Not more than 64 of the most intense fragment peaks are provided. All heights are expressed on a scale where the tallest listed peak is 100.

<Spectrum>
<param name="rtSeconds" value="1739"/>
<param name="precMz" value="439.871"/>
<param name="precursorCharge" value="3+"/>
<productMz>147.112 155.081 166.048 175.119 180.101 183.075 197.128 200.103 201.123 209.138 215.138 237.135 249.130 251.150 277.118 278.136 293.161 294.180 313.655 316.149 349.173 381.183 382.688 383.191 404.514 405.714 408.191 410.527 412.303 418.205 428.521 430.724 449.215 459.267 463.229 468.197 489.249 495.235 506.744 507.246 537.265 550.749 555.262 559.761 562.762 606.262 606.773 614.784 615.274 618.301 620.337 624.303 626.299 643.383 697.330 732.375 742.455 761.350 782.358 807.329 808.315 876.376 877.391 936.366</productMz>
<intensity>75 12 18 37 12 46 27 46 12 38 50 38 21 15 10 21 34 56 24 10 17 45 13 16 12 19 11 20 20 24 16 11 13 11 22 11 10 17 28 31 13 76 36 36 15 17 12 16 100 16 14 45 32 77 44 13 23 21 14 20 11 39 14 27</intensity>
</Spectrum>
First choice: AQEIDHSNEFK, probability 99%
PTMs: none; Molecular formula: C56H84N16O21; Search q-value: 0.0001; Protein's organism: Cricetulus griseus; Observed mass: 1316.591 Da; Order not shown by the fragments: A1-Q2, N8-E9
Peak labels: y1 at 147.112 | b2-NH3 at 183.075 | b2 at 200.103 | y2 at 294.180 | y6^2 at 381.183 | y8^2 at 495.235 | y4 at 537.265 | y9-H2O^2 at 550.749 | y9^2 at 559.761 | y10-H2O^2 at 614.784 | y10-NH3^2 at 615.274 | y5 at 624.303 | y6 at 761.350 | y7 at 876.376 | b8-H2O at 877.391

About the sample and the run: Material from Cricetulus griseus was analysed. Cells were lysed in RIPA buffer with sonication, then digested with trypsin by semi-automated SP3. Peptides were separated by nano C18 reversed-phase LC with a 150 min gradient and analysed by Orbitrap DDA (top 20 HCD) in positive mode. Sample details: strain: CHO-K1 (monoclonal antibody producing); material: cells; medium: SFM-II; treatment: temperature shift to 31 °C. Proteins were subjected to digestion with trypsin. Setup: Orbitrap Eclipse, HCD.